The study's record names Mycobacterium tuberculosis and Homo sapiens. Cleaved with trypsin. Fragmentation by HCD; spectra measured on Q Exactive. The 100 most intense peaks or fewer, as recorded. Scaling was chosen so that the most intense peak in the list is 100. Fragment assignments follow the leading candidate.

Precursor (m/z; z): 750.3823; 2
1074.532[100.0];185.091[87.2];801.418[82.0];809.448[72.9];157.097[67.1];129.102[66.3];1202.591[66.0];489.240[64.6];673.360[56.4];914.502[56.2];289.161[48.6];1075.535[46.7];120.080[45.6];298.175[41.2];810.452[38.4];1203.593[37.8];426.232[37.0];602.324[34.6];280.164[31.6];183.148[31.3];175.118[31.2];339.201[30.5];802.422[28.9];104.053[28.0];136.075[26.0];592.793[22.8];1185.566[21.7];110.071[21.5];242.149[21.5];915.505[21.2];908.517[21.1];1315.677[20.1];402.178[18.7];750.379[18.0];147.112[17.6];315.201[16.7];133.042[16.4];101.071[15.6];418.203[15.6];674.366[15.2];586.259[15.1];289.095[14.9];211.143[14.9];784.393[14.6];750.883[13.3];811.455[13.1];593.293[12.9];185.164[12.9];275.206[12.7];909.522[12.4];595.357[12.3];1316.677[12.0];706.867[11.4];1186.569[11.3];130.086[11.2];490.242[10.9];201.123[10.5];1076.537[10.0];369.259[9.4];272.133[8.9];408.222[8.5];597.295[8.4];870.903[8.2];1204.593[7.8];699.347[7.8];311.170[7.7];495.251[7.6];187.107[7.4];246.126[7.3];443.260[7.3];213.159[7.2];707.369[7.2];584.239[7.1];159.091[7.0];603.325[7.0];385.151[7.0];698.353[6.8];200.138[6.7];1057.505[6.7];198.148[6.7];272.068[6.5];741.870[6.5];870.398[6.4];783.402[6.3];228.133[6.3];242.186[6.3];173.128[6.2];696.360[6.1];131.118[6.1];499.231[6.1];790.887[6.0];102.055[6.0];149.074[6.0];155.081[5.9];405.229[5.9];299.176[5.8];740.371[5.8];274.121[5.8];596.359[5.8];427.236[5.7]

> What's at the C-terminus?
The residue is arginine (R).

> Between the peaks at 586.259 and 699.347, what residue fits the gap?
Taking the difference yields 113.088, in agreement with leucine or isoleucine (L/I), residue mass 113.084.

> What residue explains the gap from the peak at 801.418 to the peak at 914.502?
A residue mass of 113.084, that of leucine or isoleucine (L/I), matches the observed gap of 113.084.

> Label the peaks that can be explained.
mz,ion
101.071,Q immonium
102.055,E immonium
133.042,C(cam) immonium
157.097,a2
175.118,y1
183.148,internal PI-CO
185.091,b2
211.143,internal PI
242.149,internal IQ
246.126,internal C[Carbamidomethyl]I-CO
272.133,y2-NH3
274.121,internal C[Carbamidomethyl]I
280.164,b3-H2O
289.095,internal QC[Carbamidomethyl]
289.161,y2
298.175,b3
299.176,b3 M+1
339.201,internal PIQ
402.178,internal IQC[Carbamidomethyl]
408.222,b4-H2O
418.203,y3
426.232,b4
427.236,b4 M+1
489.240,y4
490.242,y4 M+1
499.231,internal PIQC[Carbamidomethyl]
586.259,b5
592.793,y10-H2O²⁺
593.293,y10-H2O²⁺ M+1
602.324,y5
603.325,y5 M+1
673.360,y6
674.366,y6 M+1
698.353,y12-NH3²⁺
699.347,b6
706.867,y12²⁺
707.369,y12²⁺ M+1
740.371,internal PIQC[Carbamidomethyl]IQ
741.870,parent-NH3²⁺
750.379,parent²⁺
750.883,parent²⁺ M+1
783.402,y7-H2O
784.393,y7-NH3
801.418,y7
802.422,y7 M+1
914.502,y8
915.505,y8 M+1
1057.505,y9-NH3
1074.532,y9
1075.535,y9 M+1
1076.537,y9 M+2
1185.566,y10-NH3
1186.569,y10-NH3 M+1
1202.591,y10
1203.593,y10 M+1
1204.593,y10 M+2
1315.677,y11
1316.677,y11 M+1

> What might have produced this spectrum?
SPIQC[Carbamidomethyl]IQAIAENR
Confidence: almost certain
Also possible: n/a

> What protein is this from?
Lactotransferrin (LTF, P02788, Homo sapiens), residues 60 to 72.

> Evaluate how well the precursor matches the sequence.
The computed m/z is 750.3854; the error is therefore -4.1 ppm.

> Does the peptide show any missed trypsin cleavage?
Missed sites: 0.